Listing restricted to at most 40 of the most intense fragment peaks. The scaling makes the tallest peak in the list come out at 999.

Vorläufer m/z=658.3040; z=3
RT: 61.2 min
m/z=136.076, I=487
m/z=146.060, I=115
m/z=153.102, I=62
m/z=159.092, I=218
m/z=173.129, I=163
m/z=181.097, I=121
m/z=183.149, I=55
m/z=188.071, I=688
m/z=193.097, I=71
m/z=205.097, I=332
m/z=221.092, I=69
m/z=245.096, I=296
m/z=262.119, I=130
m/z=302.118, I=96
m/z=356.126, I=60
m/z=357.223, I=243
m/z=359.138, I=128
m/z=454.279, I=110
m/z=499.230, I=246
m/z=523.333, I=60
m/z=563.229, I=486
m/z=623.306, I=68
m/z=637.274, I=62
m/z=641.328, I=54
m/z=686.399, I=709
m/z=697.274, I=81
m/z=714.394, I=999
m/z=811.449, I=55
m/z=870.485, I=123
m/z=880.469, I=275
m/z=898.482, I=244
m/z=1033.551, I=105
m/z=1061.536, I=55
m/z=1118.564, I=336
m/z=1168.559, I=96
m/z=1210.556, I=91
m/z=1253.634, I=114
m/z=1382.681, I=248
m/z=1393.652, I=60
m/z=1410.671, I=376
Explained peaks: [(205.097, "y1+ +W"), (262.119, "y2+ +G"), (563.229, "y5+ +PM(ox)G"), (357.223, "b3+ +SIR"), (454.279, "b4+ +P"), (714.394, "b6+ +PY"), (811.449, "b7+ +P"), (898.482, "b8+ +S"), (1061.536, "b9+ +Y"), (1118.564, "b10+ +G"), (1410.671, "b12+ +YE"), (499.230, "y5-CH4SO+"), (880.469, "b8-H2O+"), (1393.652, "b12-NH3+"), (173.129, "a2+"), (686.399, "a6+"), (870.485, "a8+"), (1033.551, "a9+"), (1382.681, "a12+"), (193.097, "internal YG-CO"), (221.092, "internal YG"), (245.096, "internal PM(ox)"), (302.118, "internal PM(ox)G"), (359.138, "internal PM(ox)GG"), (136.076, "immonium Y"), (159.092, "immonium W")]
Interpretation: SIRPPYPSYGYEPM(ox)GGW - 99%
PTMs: oxidation on M14 | Elemental formula: C92H125N21O26S | Mass error: +3.9 ppm | Bonds covered: 10 of 16 | Organism: Homo sapiens | Measured neutral mass: 1971.890 Da | Stretches of unproven order: S1-R3, P5-Y6, Y11-E12, P13-G15

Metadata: This one is from Homo sapiens. Recorded for this sample: material: tooth enamel (archaeological remains). Data were acquired on peptides that had not been treated with a protease. Instrument = Q Exactive.